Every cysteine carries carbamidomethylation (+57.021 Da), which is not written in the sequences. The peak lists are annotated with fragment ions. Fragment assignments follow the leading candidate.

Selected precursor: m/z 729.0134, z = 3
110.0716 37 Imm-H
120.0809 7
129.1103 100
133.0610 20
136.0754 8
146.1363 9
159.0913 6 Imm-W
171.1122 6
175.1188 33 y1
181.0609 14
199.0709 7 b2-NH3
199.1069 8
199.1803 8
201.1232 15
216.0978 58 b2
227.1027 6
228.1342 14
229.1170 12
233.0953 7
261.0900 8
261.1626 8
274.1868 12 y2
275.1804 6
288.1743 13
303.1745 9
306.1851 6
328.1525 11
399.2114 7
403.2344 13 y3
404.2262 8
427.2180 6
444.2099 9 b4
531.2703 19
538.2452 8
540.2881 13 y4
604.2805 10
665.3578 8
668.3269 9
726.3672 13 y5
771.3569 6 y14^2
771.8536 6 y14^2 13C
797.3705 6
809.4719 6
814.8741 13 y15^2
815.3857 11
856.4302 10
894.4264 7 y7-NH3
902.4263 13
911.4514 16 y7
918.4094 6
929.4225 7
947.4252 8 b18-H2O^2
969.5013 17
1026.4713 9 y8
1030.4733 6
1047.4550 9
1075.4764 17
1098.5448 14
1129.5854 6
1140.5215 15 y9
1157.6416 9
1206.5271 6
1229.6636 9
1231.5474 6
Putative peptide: SQIDISSGSGLNDGQWHEVR
Conf.: 0.99
Next best: -
Chemical formula: C91H141N29O34
Monoisotopic mass: 2184.0196 Da
Bonds covered: 12 of 19
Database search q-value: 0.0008
Order not shown by the fragments: S1-Q2, I3-D4, S7-L11, G14-Q15

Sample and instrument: organism=Homo sapiens. Protease for the digest: trypsin. Spectra from Q Exactive HF, fragmentation method HCD.